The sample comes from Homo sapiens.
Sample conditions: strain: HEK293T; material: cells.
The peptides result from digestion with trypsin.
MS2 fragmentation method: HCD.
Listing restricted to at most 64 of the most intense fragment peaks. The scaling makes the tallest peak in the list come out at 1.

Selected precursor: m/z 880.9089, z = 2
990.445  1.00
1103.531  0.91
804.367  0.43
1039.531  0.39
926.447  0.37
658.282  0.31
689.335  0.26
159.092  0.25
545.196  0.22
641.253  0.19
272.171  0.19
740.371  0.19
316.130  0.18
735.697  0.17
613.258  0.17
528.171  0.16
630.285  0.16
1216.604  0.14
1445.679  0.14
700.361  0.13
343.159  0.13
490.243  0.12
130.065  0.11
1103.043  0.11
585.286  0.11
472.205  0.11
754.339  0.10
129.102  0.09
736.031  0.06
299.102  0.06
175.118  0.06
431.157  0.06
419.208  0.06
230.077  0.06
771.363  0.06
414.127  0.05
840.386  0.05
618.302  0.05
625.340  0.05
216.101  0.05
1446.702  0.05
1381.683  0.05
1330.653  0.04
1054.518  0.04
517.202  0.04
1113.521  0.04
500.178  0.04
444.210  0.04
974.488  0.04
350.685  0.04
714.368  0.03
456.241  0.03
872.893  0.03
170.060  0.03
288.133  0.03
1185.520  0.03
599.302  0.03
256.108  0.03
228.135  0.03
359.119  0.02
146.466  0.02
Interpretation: WEDNIIWDAQAM(+15.99)PR (99%)
Elemental formula: C78H113N21O24S; Precursor error: +2.5 ppm; Bond coverage: 12 of 13; Precursor neutral mass: 1759.803 Da; Residues whose order the peaks leave open: W1-E2
Matched peaks:
159.092 → immonium W
175.118 → y1
228.135 → internal NI
230.077 → internal DN
272.171 → y2
288.133 → a2
316.130 → b2
343.159 → internal DNI
359.119 → internal EDN
419.208 → y3
431.157 → b3
456.241 → internal DNII
472.205 → internal EDNI
490.243 → y4
517.202 → a4
528.171 → b4-NH3
545.196 → b4
618.302 → y5
625.340 → y6-CH4SO
630.285 → a5
641.253 → b5-NH3
658.282 → b5
689.335 → y6
740.371 → y7-CH4SO
754.339 → b6-NH3
771.363 → b6
804.367 → y7
926.447 → y8-CH4SO
990.445 → y8
1039.531 → y9-CH4SO
1103.531 → y9
1216.604 → y10
1330.653 → y11
1381.683 → y12-CH4SO
1445.679 → y12